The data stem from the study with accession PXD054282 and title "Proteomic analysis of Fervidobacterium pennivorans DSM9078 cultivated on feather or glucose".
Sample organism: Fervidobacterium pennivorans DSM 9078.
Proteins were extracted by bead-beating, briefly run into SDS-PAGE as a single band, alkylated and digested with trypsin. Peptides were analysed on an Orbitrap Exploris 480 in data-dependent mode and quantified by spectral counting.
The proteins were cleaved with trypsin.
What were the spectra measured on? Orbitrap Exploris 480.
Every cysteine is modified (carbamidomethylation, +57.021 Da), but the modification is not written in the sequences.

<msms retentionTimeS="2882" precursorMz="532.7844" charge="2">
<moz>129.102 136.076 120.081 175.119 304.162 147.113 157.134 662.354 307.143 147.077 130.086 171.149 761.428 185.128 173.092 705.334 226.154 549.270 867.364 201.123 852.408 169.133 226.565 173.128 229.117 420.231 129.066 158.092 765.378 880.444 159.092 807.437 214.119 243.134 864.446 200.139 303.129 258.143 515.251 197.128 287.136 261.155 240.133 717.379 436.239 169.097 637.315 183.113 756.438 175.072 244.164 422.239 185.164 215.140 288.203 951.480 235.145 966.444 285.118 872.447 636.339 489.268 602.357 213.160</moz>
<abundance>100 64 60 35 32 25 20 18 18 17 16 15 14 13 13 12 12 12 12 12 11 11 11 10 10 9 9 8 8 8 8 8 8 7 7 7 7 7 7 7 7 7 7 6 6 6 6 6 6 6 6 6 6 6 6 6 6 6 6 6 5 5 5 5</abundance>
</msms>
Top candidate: LAYDLVENK (high)
Modified residues: none | Calculated monoisotopic mass: 1063.5550 Da | Protein: ATP-binding protein (Ferpe_1580, H9UDQ1) | Species: Fervidobacterium pennivorans | Measured neutral mass: 1063.554 Da | Cleavage: one end was not made by the enzyme
Fragment annotation: 129.10 y1-H2O | 136.08 imm. Y | 147.11 y1 | 157.13 a2 | 130.09 y1-NH3 | 185.13 b2 | 880.44 y7 | 261.16 y2 | 717.38 y6 | 951.48 y8 | 489.27 y4 | 602.36 y5